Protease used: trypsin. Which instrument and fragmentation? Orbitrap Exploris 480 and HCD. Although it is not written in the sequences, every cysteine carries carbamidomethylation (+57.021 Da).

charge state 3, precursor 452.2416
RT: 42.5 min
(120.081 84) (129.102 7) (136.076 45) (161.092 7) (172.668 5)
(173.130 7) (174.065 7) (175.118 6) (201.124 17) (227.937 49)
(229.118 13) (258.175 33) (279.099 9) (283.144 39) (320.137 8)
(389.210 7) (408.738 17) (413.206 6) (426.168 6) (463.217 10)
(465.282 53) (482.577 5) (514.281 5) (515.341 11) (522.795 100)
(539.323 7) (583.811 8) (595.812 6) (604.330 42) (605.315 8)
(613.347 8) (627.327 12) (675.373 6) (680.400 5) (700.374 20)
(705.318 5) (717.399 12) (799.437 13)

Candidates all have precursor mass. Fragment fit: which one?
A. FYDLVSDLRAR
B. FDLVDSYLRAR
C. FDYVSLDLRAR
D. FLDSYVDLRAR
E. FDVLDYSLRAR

A (FYDLVSDLRAR). Matches (b and y ions) = 9 for A, 4 for B, 6 for C, 5 for D and 4 for E.

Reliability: 0.99
Peak identities: y1 175.118, y4 515.341, y4^2 258.175, y6 717.399, y7^2 408.738, y8^2 465.282, y9^2 522.795, y10^2 604.330, b3 426.168, y5-17 613.347, y6-17 700.374, y7-17 799.437, y9-17^2 514.281, y10-17^2 595.812, a2 283.144, int(DL-28) 201.124, int(DL) 229.118, int(YD) 279.099, imm(F) 120.081, imm(Y) 136.076